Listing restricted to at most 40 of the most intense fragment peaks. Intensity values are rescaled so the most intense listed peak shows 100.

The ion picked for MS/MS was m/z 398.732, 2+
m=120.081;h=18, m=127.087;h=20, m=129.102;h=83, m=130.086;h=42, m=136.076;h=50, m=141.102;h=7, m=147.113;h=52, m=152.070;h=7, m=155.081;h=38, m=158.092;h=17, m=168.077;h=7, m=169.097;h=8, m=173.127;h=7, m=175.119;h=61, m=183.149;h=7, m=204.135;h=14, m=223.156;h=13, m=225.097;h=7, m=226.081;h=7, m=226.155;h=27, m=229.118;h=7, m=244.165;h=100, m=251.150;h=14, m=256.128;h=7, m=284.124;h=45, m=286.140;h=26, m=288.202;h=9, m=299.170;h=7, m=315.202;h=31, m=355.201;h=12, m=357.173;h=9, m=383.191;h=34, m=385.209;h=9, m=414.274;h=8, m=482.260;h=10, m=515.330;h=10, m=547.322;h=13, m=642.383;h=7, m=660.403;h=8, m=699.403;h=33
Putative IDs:
- KPTEPPK - 40%
- PKTEPPK - 5%
These differ by one swap of neighbours.
Annotation (first sequence): 147.11 (y1 +K) | 244.17 (y2 +P) | 226.16 (b2 +KP) | 129.10 (y1-H2O) | 130.09 (y1-NH3)

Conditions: Sample organism: Mus musculus. Sample conditions: strain: E14 embryonic stem cells; material: cells; treatment: bait: 3HA-Ssrp1; extract: anti-HA immunoprecipitation. Proteolysis: trypsin. The instrument was Q Exactive, and the fragmentation method was HCD.